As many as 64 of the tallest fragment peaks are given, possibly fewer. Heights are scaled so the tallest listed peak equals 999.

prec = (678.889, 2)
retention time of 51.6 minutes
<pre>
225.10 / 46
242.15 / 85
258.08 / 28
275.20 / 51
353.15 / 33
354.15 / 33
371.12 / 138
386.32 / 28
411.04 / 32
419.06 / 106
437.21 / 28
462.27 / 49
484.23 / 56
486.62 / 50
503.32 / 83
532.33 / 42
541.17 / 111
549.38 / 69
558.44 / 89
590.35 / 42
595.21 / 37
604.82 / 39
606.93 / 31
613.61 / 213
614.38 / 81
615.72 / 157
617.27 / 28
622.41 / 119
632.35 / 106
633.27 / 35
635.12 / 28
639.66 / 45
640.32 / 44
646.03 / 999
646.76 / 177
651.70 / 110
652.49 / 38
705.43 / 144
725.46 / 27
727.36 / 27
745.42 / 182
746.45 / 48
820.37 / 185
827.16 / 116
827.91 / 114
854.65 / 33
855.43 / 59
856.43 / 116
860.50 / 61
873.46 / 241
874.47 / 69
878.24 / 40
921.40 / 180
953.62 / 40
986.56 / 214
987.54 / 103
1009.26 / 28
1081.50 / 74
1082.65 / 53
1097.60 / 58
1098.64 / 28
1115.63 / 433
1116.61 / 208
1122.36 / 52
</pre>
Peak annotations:
275.20	y2 +KK
503.32	y4 +VE
632.35	y5 +E
745.42	y6 +L
873.46	y7 +Q
437.21	y7^2
986.56	y8 +I
1115.63	y9 +E
558.44	y9^2
622.41	y10^2 +Q
242.15	b2 +LQ
371.12	b3 +E
484.23	b4 +I
725.46	b6 +QL
953.62	b8 +EV
258.08	y2-NH3
386.32	y3-H2O
727.36	y6-H2O
855.43	y7-H2O
856.43	y7-NH3
1097.60	y9-H2O
225.10	b2-NH3
353.15	b3-H2O
354.15	b3-NH3
595.21	b5-NH3
633.27	y5 13C
746.45	y6 13C
874.47	y7 13C
987.54	y8 13C
1116.61	y9 13C
Candidate: LQEIQLEVEKK (prob. 99%)
Calculated mass: 1355.7660 Da | Intensity explained: 44% | Bond coverage: 9 of 10 | Order not fixed by the main ion series: none

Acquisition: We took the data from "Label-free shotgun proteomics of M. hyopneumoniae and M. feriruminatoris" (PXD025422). The study covers Mesomycoplasma hyopneumoniae 232 and Mycoplasma feriruminatoris. Whole-proteome label-free shotgun comparison of a slow-growing mycoplasma (M. hyopneumoniae) and a fast-growing one (M. feriruminatoris) to study proteome features linked to growth rate. Cells of each species were grown in their own medium, lysed with urea or SDS buffer, with two biological replicates per condition and species. Experimental condition: strain: 232; material: cells; medium: Hayflick medium without glucose with 0.5% sodium pyruvate; time: 48 h growth. The peptides result from digestion with trypsin. Data were collected with CID fragmentation on LTQ Orbitrap Velos. The fragment scans are low resolution (about ±0.5 m/z).